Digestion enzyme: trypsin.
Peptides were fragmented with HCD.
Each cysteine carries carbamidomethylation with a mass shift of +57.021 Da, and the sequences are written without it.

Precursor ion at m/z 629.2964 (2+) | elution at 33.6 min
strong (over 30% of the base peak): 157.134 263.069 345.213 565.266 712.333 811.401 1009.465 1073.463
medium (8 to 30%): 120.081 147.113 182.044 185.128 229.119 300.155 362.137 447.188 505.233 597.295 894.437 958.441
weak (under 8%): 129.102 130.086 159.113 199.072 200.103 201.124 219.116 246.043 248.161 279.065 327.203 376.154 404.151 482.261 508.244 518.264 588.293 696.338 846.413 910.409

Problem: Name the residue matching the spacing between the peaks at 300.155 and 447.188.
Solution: The separation is 147.033, consistent with methionine (M) with oxidation at residue mass 147.035.

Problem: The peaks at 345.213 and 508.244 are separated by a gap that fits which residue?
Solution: Difference 163.031, in line with methionine (M) with dioxidation (residue mass 163.030).

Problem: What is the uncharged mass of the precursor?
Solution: Evaluating 2 × (m/z − 1.00728) gives 1256.578 Da.

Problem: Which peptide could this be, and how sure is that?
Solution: ALDM(ox)VFGM(diox)PTK - high

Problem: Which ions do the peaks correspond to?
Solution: 120.08 -> Imm-F, 129.10 -> y1-H2O, 130.09 -> y1-NH3, 147.11 -> y1, 157.13 -> a2, 185.13 -> b2, 201.12 -> int(LD-CO), 229.12 -> int(LD), 248.16 -> y2, 263.07 -> int(DM(ox)), 300.16 -> b3, 327.20 -> y3-H2O, 345.21 -> y3, 362.14 -> int(DM(ox)V), 376.15 -> int(LDM(ox)), 447.19 -> b4, 482.26 -> b5-CH4SO, 508.24 -> y4, 565.27 -> y5, 597.30 -> prec-CH4SO²⁺, 712.33 -> y6, 811.40 -> y7, 894.44 -> y8-CH4SO, 958.44 -> y8, 1009.47 -> y9-CH4SO, 1073.46 -> y9